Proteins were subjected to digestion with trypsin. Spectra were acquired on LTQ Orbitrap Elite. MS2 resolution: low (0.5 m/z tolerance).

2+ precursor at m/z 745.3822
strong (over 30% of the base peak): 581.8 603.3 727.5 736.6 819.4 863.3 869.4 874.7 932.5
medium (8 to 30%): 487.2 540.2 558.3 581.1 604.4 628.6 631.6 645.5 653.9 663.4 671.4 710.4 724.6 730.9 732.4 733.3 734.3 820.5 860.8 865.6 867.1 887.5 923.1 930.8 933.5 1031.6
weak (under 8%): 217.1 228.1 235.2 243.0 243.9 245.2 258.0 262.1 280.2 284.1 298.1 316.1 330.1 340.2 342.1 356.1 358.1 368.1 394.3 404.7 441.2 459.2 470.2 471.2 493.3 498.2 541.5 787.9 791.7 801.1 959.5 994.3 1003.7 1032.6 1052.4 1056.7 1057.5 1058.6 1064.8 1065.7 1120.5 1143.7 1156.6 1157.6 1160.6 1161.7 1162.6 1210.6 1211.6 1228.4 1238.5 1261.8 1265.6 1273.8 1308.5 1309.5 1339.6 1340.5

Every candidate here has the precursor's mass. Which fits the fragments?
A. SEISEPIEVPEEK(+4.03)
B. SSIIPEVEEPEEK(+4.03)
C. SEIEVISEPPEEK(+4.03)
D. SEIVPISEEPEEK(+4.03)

Option C, SEIEVISEPPEEK(+4.03). Matching b and y ions: 10 for A, 5 for B, 17 for C and 8 for D.

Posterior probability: 0.99
Fragment annotation:
- b2, 217.1
- y2, 280.2
- b3, 330.1
- b4-H2O, 441.2
- b4, 459.2
- b5-H2O, 540.2
- b5, 558.3
- y10++, 581.1
- y5, 603.3
- y5 isotope, 604.4
- b6, 671.4
- y6, 732.4
- prec-H2O++, 736.6
- y7, 819.4
- y7 isotope, 820.5
- b8-H2O, 869.4
- b8, 887.5
- y8, 932.5
- y8 isotope, 933.5
- y9, 1031.6
- y9 isotope, 1032.6
- y10, 1160.6
- y10 isotope, 1161.7
- b11, 1210.6
- b11 isotope, 1211.6
- b12, 1339.6
- b12 isotope, 1340.5